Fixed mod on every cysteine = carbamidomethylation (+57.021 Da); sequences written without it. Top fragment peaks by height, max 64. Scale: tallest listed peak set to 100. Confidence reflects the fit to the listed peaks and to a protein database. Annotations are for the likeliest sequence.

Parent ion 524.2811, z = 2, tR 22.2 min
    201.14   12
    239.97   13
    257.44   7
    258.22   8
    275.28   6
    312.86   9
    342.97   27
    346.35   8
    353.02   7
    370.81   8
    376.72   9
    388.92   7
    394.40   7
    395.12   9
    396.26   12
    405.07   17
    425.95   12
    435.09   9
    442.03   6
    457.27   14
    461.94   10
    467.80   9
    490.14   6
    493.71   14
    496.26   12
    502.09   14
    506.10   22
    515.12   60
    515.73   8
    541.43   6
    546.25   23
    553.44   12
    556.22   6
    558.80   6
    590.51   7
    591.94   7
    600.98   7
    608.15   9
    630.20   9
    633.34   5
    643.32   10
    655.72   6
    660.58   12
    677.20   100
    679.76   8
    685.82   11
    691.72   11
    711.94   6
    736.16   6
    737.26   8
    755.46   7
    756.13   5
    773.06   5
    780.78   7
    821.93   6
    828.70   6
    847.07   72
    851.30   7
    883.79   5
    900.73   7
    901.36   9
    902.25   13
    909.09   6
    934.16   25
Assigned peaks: y5 = 546.25 | y6 = 677.20 | y8 = 847.07 | y9 = 934.16 | y9++ = 467.80 | b2 = 201.14 | b5 = 502.09 | b9 = 901.36 | b3-H2O = 239.97 | b4-H2O = 353.02 | a4 = 342.97 | precursor-H2O++ = 515.12
Likeliest peptide: LSGLMEAAQK
Certainty: 99%
Modified residues: none | Elemental formula: C44H78N12O15S | Calculated mass: 1046.5430 Da | Matched intensity: 45% | Cleavages seen: 5 of 9 | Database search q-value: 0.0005 | Species: Trichococcus patagoniensis | Measured neutral mass: 1046.548 Da

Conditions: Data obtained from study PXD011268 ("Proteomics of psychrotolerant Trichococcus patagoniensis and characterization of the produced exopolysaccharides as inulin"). The biological source of the sample is Trichococcus patagoniensis. Enzymatic digestion was performed using trypsin. The instrument was LTQ Orbitrap, and the fragmentation method was CID. Fragments were measured at unit resolution, so match them within 0.5 m/z.